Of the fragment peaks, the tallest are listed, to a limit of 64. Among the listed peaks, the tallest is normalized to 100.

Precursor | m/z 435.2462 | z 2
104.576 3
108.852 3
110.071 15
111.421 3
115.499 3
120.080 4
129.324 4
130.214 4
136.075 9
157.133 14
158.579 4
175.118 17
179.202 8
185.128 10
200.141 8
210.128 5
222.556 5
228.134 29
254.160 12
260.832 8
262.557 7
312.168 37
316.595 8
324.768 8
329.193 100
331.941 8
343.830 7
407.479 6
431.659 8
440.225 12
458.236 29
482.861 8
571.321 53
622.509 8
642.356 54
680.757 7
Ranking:
- GGLALEPGR | 0.99
Modifications: none
Formula: C37H64N12O12
Explained intensity: 68%
Cleavages seen: 5 of 8
Observed mass: 868.478 Da
Order not shown by the fragments: G1-L3, P7-G8
Fragment assignments: 175.12 = y1 +R | 329.19 = y3 +PG | 458.24 = y4 +E | 571.32 = y5 +L | 642.36 = y6 +A | 228.13 = b3 +GGL | 312.17 = y3-NH3 | 440.23 = y4-H2O | 200.14 = a3 | 157.13 = int(LA-CO) | 185.13 = int(LA)

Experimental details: The sample: run type: standard. Fragmentation technique: HCD. Sample: chemically synthesised peptides.